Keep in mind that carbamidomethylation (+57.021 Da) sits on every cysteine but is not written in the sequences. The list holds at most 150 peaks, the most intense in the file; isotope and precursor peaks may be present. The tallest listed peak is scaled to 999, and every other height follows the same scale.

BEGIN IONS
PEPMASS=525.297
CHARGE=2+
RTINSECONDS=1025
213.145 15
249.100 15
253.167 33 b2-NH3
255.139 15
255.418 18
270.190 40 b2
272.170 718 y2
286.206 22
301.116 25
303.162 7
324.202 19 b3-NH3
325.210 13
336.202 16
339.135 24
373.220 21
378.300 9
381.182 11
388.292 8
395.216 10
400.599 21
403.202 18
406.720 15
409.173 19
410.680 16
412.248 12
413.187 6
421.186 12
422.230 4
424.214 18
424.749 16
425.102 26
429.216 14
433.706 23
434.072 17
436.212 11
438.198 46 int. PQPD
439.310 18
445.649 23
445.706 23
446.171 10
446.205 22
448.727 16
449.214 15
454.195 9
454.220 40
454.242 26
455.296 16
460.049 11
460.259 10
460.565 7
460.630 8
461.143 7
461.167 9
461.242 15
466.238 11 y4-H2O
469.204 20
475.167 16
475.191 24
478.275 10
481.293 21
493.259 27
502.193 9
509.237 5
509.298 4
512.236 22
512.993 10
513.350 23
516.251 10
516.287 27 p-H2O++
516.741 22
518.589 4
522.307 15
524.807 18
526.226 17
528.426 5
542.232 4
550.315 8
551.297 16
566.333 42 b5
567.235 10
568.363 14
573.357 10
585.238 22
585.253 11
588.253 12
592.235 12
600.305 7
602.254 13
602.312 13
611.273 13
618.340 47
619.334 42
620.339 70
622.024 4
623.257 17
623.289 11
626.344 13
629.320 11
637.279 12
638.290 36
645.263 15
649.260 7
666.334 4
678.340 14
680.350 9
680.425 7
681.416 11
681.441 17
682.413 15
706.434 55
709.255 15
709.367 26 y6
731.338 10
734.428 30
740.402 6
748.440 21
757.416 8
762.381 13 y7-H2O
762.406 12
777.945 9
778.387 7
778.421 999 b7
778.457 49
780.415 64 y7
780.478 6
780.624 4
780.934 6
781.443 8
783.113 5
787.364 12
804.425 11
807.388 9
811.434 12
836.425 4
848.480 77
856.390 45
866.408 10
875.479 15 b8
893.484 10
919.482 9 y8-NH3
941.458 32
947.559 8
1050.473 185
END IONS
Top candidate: IRAPQPDPR
Certainty: fairly high, 95%
Intensity explained: 48% | Cleavages seen: 5 of 8 | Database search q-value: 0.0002 | Observed mass: 1048.579 Da | Order not shown by the fragments: I1-R2, P4-Q5, P6-D7

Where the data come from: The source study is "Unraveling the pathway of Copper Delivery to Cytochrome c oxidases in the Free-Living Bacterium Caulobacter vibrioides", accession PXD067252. Organism: Caulobacter vibrioides NA1000. Peptides were generated by digestion with trypsin. Source instrument: timsTOF Pro.